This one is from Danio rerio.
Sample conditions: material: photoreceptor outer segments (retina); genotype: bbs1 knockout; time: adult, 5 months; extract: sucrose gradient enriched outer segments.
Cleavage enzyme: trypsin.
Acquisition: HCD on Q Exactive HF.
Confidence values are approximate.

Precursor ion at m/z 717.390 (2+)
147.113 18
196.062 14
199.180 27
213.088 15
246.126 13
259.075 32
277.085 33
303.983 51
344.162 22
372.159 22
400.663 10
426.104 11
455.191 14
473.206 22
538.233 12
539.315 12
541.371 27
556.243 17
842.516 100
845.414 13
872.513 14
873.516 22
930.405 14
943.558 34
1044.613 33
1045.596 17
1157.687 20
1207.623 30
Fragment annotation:
| m/z | ion |
|---|---|
| 147.113 | y1 +K |
| 541.371 | y5 |
| 842.516 | y8 +PGF |
| 943.558 | y9 +T |
| 1044.613 | y10 +T |
| 1157.687 | y11 +I |
| 277.085 | b2 +EM[Oxidation] |
| 213.088 | b2-CH4SO |
| 259.075 | b2-H2O |
| 372.159 | b3-H2O |
| 473.206 | b4-H2O |
First choice: EM[Oxidation]ITTPGFPVVVK
P(correct): 0.99
Alternatives: none close
Monoisotopic mass: 1432.7636 Da
Explained intensity: 53%
Bond coverage: 6 of 12
Protein's organism: Danio rerio
Neutral mass: 1432.765 Da
Residues the ladder does not order: E1-M2, P6-F8, P9-V12